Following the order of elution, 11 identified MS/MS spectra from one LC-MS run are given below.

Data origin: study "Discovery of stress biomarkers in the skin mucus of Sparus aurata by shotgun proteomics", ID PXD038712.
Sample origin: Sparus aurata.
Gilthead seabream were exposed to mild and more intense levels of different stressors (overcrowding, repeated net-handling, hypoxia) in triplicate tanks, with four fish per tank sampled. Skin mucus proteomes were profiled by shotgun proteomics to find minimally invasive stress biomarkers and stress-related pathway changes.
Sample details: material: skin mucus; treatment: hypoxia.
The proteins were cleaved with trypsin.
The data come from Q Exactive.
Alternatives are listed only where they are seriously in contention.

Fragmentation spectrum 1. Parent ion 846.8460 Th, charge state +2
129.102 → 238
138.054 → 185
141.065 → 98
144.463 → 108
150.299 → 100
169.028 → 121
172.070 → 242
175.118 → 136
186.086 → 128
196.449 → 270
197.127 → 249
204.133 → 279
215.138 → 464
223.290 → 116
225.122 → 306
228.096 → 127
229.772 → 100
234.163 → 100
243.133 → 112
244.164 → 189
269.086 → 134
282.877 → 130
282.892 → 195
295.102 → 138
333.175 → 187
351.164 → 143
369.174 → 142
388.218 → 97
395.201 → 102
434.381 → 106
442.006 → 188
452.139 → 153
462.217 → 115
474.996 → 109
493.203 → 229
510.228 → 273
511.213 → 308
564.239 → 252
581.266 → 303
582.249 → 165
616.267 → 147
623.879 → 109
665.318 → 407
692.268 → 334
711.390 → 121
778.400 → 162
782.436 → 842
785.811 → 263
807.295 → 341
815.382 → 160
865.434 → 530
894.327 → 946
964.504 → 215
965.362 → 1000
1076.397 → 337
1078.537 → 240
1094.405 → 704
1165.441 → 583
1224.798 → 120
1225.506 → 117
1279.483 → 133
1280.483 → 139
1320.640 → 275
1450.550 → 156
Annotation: y2 +GK 204.133, y3 +E 333.175, y4 +E 462.217, y6 +DD 692.268, y7 +D 807.295, y8 +S 894.327, y9 +A 965.362, y10 +E 1094.405, y11 +A 1165.441, y12 +N 1279.483, y14 +GN 1450.550, b2 +EL 243.133, y1-H2O 129.102, y10-H2O 1076.397, b2-H2O 225.122, b5-H2O 510.228, b5-NH3 511.213, b6-H2O 581.266, b6-NH3 582.249, a2 215.138, internal-GN 172.070, internal-NA 186.086, y12 isotope 1280.483
First choice: ELGNNAEASDDDEEGK
Match confidence: very high
Monoisotopic mass: 1691.6758 Da; Precursor error: +1.0 ppm; Explained intensity: 50%

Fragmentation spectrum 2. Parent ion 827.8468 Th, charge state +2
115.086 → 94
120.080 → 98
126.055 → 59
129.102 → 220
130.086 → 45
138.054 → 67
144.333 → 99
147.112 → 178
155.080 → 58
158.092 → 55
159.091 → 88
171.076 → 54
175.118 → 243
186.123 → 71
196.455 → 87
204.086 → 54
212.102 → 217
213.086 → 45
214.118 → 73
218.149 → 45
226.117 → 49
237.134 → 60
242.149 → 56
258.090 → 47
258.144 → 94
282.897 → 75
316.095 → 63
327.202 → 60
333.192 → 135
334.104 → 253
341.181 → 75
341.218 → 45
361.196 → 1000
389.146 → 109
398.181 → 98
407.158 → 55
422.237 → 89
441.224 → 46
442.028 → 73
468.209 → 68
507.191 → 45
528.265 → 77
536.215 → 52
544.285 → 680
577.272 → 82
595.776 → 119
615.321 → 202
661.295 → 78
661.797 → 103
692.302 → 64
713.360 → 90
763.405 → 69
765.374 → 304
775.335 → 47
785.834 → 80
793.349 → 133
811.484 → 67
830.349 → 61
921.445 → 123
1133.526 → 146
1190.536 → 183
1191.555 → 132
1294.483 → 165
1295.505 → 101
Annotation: y1 +R 175.118, y2 +W 361.196, y4 +TD 577.272, y5 +D 692.302, y6 +T 793.349, y7 +K 921.445, y9 +PD 1133.526, y10 +G 1190.536, y10++ 595.776, y11++ +M 661.295, b3 +MSD 334.104, b12 1294.483, y1-NH3 158.092, y6-H2O 775.335, b3-H2O 316.095, internal-PDK 341.181, imm. W 159.091, y11++ isotope 661.797
First choice: MSDMGPDKTDTDWR
Match confidence: very high
Monoisotopic mass: 1653.6763 Da; Precursor error: +1.7 ppm; Explained intensity: 39%

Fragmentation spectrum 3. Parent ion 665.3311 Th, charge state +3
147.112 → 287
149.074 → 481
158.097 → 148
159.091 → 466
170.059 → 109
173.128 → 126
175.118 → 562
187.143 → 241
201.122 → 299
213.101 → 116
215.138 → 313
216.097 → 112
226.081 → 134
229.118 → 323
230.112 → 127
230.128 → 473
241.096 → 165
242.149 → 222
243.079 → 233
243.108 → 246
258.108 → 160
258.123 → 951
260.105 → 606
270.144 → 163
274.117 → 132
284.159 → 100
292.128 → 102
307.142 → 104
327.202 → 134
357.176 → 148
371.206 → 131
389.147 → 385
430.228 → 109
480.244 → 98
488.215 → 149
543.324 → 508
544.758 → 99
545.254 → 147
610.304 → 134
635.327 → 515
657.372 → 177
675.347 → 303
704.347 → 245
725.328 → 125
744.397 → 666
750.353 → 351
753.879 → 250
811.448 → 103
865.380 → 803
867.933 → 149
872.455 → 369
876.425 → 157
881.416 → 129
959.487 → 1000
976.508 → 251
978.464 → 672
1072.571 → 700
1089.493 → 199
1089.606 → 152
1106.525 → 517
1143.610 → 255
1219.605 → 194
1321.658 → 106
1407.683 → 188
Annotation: y1 +R 175.118, y6 635.327, y7 +D 750.353, y8 +D 865.380, y9 +I 978.464, y10 +Q 1106.525, y11 +L 1219.605, y11++ 610.304, y13 +ST 1407.683, y13++ 704.347, y14++ +V 753.879, y16++ +EV 867.933, b2 +MQ 260.105, b3 +E 389.147, b4 +V 488.215, y10-NH3 1089.493, y10-H2O++ 544.758, y10-NH3++ 545.254, b2-NH3 243.079, internal-QEV 357.176, internal-STLQ 430.228
First choice: MQEVVSTLQIDDGSGMKR
Match confidence: high
Monoisotopic mass: 1992.9609 Da; Precursor error: +5.3 ppm; Explained intensity: 37%

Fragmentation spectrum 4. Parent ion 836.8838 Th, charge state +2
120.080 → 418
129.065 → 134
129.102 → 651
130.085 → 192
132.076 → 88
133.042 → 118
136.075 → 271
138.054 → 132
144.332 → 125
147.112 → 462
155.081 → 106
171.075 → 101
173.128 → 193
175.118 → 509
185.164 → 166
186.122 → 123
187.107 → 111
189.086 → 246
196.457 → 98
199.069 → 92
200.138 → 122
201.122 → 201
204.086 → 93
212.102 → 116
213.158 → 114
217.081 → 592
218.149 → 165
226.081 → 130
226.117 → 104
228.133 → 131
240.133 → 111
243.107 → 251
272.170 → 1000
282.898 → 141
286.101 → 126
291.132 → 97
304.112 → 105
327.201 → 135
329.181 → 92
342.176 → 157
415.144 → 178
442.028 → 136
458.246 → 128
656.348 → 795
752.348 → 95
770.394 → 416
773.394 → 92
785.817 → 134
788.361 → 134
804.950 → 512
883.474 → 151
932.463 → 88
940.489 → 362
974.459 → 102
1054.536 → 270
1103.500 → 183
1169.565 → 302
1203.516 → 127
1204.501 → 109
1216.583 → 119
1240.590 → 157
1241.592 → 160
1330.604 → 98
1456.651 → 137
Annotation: y1 +R 175.118, y2 +P 272.170, y3 +W 458.246, y5 +PT 656.348, y6 +N 770.394, y7 +L 883.474, y8 +G 940.489, y9 +N 1054.536, y10 +D 1169.565, y11 +A 1240.590, b2 +TD 217.081, b3 +S 304.112, b2-H2O 199.069, b3-H2O 286.101, b4-H2O 415.144, a2 189.086, internal-LN-CO 200.138, internal-NP 212.102, internal-LN 228.133, y11 isotope 1241.592
First choice: TDSEADNGLNPTWPR
Match confidence: very high
Monoisotopic mass: 1671.7489 Da; Precursor error: +2.5 ppm; Explained intensity: 45%

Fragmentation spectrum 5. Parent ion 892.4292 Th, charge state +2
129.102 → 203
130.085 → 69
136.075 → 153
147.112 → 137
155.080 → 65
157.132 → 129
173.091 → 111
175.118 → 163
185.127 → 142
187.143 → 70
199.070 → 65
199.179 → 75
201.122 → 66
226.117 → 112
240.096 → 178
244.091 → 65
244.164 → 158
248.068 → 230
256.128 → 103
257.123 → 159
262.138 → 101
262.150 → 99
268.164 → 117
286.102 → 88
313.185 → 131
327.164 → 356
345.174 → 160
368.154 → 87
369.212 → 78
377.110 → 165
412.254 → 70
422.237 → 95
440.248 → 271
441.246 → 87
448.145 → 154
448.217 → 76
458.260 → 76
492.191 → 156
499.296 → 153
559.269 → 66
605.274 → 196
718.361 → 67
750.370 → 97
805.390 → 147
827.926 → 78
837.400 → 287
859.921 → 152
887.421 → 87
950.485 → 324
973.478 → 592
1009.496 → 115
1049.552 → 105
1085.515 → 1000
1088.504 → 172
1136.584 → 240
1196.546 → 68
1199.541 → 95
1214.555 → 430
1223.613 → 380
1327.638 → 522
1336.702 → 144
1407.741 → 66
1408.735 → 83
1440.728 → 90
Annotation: y1 +R 175.118, y7 750.370, y8 +S 837.400, y9 +L 950.485, y10 +V 1049.552, y11 +S 1136.584, y12 +S 1223.613, y13 +L 1336.702, y14 +A 1407.741, b2 +SC[Carbamidomethyl] 248.068, b3 +E 377.110, b4 +A 448.145, y14 isotope 1408.735
First choice: SC[Carbamidomethyl]EALSSVLSSQSSSVR
Match confidence: very high
Monoisotopic mass: 1782.8418 Da; Precursor error: +1.2 ppm; Explained intensity: 23%
Apparently also in the isolation window: ATATIIEPTGESDNPLR (2+, m/z 892.96): b2 173.091, b4 345.174, b5 458.260, y4 499.296, y8 887.421, y10 1085.515, y11 1214.555, y12 1327.638, y13 1440.728

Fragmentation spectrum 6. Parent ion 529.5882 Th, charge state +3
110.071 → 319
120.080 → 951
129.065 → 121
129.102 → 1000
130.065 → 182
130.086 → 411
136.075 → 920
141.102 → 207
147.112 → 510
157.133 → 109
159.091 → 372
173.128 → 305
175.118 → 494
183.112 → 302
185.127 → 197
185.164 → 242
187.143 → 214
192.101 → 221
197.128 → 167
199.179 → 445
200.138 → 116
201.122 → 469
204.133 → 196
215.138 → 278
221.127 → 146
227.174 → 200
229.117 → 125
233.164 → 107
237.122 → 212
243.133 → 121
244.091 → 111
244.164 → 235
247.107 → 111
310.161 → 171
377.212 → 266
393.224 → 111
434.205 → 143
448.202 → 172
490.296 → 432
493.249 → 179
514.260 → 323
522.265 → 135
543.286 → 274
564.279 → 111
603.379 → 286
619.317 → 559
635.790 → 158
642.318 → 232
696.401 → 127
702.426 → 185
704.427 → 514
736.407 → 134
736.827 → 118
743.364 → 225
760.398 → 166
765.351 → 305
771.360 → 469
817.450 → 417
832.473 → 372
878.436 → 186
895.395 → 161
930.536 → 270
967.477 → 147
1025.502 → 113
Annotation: y1 +K 147.112, y6 765.351, y7 +I 878.436, y8 +F 1025.502, b2 +EV 229.117, y1-H2O 129.102, y1-NH3 130.086, a2 201.122, imm. F 120.080
First choice: EVMTTFIDDTMRK
Match confidence: high
Monoisotopic mass: 1585.7480 Da; Precursor error: -3.3 ppm; Explained intensity: 23%

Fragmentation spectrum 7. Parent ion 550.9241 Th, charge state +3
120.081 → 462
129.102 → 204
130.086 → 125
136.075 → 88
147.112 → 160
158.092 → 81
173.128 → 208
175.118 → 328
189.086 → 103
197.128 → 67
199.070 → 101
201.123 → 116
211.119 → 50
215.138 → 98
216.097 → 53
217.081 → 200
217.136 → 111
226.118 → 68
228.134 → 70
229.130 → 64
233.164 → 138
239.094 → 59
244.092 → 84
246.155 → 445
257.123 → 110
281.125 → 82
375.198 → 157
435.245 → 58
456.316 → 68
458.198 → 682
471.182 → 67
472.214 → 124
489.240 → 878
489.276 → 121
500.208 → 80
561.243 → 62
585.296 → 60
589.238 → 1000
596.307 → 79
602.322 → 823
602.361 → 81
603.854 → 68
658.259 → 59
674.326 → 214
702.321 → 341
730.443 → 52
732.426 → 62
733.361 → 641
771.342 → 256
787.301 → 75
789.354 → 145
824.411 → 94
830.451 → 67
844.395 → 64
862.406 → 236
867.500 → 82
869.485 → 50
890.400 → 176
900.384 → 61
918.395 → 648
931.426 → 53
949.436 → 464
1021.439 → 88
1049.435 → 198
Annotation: y1 +R 175.118, y2 +A 246.155, y3 +E 375.198, y4 +N 489.240, y5 +L 602.322, y6 +M 733.361, y7 +E 862.406, y8 +S 949.436, b4 458.198, b5 +M 589.238, b6 +I 702.321, b7 +S 789.354, b8 +E 918.395, b9 +M 1049.435, y1-NH3 158.092, y2-NH3 229.130, y4-NH3 472.214, y5-NH3 585.296, y7-H2O 844.395, y8-H2O 931.426, b2-NH3 211.119, b7-H2O 771.342, b8-H2O 900.384, a5 561.243, a6 674.326, a8 890.400, a9 1021.439, internal-IS-CO 173.128, internal-SE-CO 189.086, internal-SE-H2O 199.070, internal-IS 201.123, internal-NE-CO 216.097, internal-SE 217.081, internal-LN 228.134, internal-NE 244.092
First choice: ARDDMISEMLNEAR
Match confidence: very high
Monoisotopic mass: 1649.7501 Da; Precursor error: +0.2 ppm; Explained intensity: 76%

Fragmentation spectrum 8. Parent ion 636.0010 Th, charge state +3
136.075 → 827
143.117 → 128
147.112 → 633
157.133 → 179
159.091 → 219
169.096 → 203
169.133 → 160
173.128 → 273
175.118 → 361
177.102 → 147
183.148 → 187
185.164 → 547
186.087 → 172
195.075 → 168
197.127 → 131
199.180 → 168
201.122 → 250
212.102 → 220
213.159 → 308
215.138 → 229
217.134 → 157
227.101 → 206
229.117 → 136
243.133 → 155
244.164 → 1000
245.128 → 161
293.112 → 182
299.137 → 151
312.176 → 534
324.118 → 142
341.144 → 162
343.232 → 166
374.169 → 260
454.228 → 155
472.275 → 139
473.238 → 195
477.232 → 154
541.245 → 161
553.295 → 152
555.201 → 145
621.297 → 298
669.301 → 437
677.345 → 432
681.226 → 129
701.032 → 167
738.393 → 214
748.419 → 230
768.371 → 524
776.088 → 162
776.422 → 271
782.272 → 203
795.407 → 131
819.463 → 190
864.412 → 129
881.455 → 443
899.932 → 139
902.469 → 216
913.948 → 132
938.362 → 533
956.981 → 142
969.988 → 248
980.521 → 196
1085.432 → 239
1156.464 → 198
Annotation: y1 +R 175.118, y2 +H 312.176, y4 +ND 541.245, y5 +Q 669.301, y6 +V 768.371, y7 +L 881.455, y8 +V 980.521, y11++ +PFE 677.345, b2 +NP 212.102, b3 +E 341.144, b4 +L 454.228, b5 +V 553.295, b2-NH3 195.075, b3-NH3 324.118, internal-PFE 374.169, internal-VPFE 473.238
First choice: NPELVPFEVLVQNDHR
Match confidence: very high
Monoisotopic mass: 1904.9745 Da; Precursor error: +3.5 ppm; Explained intensity: 28%

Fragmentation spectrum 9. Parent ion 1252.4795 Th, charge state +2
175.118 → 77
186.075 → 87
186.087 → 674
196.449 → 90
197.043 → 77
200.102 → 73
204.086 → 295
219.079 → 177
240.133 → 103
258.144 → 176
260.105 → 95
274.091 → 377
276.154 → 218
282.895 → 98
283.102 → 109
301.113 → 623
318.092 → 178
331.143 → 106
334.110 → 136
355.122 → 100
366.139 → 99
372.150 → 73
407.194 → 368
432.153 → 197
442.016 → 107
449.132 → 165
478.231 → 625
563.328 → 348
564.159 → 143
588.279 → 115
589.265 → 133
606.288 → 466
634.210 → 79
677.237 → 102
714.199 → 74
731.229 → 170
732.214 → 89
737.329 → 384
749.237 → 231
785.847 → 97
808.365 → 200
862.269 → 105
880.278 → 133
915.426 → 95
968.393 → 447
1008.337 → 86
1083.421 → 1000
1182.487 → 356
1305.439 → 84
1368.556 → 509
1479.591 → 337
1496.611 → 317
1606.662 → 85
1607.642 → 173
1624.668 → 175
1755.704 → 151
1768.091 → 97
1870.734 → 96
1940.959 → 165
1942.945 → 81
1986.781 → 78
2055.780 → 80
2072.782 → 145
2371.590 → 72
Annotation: y2 +EK 276.154, y3 +M 407.194, y4 +A 478.231, y5 +Q 606.288, y6 +M 737.329, y7 +A 808.365, y8 +C[Carbamidomethyl] 968.393, y9 +D 1083.421, y10 +V 1182.487, y12 +DA 1368.556, y13 +Q 1496.611, y14 +Q 1624.668, y15 +M 1755.704, y16 +D 1870.734, y18 +SD 2072.782, b2 +NA 186.087, b3 +D 301.113, b4 +M 432.153, b6 +SD 634.210, b7 +D 749.237, b8 +M 880.278, b9 +Q 1008.337, y2-H2O 258.144, y5-H2O 588.279, y5-NH3 589.265, y13-NH3 1479.591, y14-H2O 1606.662, y14-NH3 1607.642, y18-NH3 2055.780, b3-H2O 283.102, b7-H2O 731.229, b7-NH3 732.214, b8-H2O 862.269, b12-NH3 1305.439, internal-QA 200.102, internal-MS 219.079, internal-MQ 260.105, internal-SDD 318.092, internal-AMQ 331.143, internal-QQD 372.150, internal-DMSD 449.132
First choice: NADMSDDMQQDAVDC[Carbamidomethyl]AMQAMEK
Match confidence: very high
Monoisotopic mass: 2502.9430 Da; Precursor error: +0.6 ppm; Explained intensity: 77%

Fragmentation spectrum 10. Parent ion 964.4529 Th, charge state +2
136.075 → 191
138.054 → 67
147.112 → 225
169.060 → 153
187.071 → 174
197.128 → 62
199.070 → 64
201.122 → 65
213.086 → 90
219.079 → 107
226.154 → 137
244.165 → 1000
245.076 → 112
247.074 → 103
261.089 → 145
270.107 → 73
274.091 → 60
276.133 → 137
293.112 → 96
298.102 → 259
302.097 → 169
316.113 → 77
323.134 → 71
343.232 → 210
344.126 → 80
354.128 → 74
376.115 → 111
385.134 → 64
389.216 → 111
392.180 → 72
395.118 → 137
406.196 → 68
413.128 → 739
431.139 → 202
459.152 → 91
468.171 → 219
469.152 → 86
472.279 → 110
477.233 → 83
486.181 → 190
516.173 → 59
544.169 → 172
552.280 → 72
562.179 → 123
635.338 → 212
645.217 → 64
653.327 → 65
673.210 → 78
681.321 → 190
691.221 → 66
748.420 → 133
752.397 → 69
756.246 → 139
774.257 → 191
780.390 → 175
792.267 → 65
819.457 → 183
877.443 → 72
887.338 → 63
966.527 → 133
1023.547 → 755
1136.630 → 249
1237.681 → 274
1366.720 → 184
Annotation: y1 +K 147.112, y2 +P 244.165, y3 +V 343.232, y4 +E 472.279, y5 +Y 635.338, y6 +L 748.420, y7 +A 819.457, y8 +F 966.527, y9 +G 1023.547, y10 +I 1136.630, y11 +T 1237.681, y12 +E 1366.720, b2 +EG 187.071, b3 +E 316.113, b4 +D 431.139, b5 +M 562.179, b6 +E 691.221, b7 +T 792.267, y2-H2O 226.154, b2-H2O 169.060, b3-H2O 298.102, b4-H2O 413.128, b5-H2O 544.169, b6-H2O 673.210, b7-H2O 774.257, b8-H2O 887.338, internal-VP 197.128, internal-DM-CO 219.079, internal-ED 245.076, internal-DM 247.074, internal-ME 261.089, internal-GFA 276.133, internal-YE 293.112, internal-GED 302.097, internal-EDM 376.115, internal-IGFA 389.216, internal-YEV 392.180, internal-LYE 406.196, internal-ALYE 477.233, imm. Y 136.075
First choice: EGEDMETIGFALYEVPK
Match confidence: very high
Monoisotopic mass: 1926.8921 Da; Precursor error: -0.4 ppm; Explained intensity: 77%

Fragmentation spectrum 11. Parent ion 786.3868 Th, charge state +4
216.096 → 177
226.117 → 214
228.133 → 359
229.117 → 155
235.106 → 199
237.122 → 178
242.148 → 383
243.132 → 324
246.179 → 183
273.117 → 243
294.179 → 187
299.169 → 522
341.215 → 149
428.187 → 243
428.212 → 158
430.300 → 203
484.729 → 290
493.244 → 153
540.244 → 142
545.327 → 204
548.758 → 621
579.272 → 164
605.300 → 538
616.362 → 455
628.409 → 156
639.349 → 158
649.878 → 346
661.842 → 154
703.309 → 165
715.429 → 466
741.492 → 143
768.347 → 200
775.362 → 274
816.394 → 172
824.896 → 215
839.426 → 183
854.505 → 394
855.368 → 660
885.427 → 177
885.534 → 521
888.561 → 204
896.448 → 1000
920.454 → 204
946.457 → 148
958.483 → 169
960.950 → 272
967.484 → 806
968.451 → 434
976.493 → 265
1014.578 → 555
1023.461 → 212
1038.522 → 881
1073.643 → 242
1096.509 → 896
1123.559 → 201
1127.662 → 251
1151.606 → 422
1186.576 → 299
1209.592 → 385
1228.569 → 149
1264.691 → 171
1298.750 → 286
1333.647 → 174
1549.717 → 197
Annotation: y5 703.309, y5+++ 235.106, y6 +L 816.394, y10 1186.576, y11 +F 1333.647, y13 +TD 1549.717, y13++ 775.362, y14++ +V 824.896, y17++ +GSQ 960.950, b2 +EI 243.132, b8 976.493, b9 +F 1123.559, b8-H2O 958.483, internal-GSQ 273.117
First choice: EILDKYDVFVGSQVTDFGEALLRHDEF
Match confidence: high
Monoisotopic mass: 3141.5295 Da; Precursor error: -3.6 ppm; Explained intensity: 16%
Apparently also in the isolation window: NAIEDGSVVSGAGALEVAVADALVK (3+, m/z 785.75): y2 246.179, b3 299.169, b4 428.212, y4 430.300, y5 545.327, y6 616.362, y7 715.429, b9 885.427, y9 885.534, y10 1014.578, y11 1127.662, b14 1228.569